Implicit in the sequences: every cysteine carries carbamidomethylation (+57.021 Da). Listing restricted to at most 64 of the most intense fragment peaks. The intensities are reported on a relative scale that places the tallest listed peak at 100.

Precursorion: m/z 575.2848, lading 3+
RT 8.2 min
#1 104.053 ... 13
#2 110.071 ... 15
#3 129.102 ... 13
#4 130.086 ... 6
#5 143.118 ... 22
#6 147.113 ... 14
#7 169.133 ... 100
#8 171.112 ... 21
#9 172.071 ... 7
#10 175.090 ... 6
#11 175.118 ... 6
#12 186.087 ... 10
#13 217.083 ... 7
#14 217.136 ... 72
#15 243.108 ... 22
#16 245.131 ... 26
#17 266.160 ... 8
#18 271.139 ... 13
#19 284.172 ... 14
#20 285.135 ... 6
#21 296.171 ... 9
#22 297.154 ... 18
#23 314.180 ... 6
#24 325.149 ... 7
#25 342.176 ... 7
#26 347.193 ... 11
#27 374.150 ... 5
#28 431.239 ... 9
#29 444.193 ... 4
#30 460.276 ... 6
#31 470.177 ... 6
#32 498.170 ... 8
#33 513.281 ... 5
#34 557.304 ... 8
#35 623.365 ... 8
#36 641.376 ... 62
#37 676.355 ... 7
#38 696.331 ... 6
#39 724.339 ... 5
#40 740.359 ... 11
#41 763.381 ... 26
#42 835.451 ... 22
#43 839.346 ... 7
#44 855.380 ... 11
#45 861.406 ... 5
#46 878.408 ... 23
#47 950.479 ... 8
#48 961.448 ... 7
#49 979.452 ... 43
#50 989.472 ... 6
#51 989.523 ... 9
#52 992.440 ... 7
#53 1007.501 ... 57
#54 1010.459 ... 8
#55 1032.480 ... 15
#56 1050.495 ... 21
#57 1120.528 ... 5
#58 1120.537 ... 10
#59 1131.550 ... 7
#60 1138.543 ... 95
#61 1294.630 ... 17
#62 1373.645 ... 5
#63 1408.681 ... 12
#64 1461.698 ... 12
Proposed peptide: LMANGVMGDGHPLFHK, 99%
Modifications: none | Molecular formula: C76H118N22O20S2 | Calculated mass: 1722.8334 Da | Precursor error: -0.5 ppm | Matched intensity: 55% | Bonds covered: 11 of 15 | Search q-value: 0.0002
Peak identities: 104.053 -> M immonium; 110.071 -> H immonium; 129.102 -> y1-18; 130.086 -> y1-17; 147.113 -> y1; 172.071 -> internal NG; 186.087 -> internal AN; 217.136 -> a2; 243.108 -> internal ANG; 245.131 -> b2; 266.160 -> y2-18; 271.139 -> internal NGV; 284.172 -> y2; 285.135 -> internal FH; 342.176 -> internal ANGV; 374.150 -> internal MANG; 431.239 -> y3; 641.376 -> y5; 696.331 -> y13-17^2; 740.359 -> y14^2; 835.451 -> y7; 950.479 -> y8; 1007.501 -> y9; 1120.537 -> y10-18; 1138.543 -> y10; 1294.630 -> y12; 1408.681 -> y13; 1461.698 -> y14-18

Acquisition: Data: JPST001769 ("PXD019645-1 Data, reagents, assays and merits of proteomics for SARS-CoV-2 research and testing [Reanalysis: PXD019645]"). The digest was prepared with trypsin. For these measurements the instrument was Orbitrap Fusion Lumos.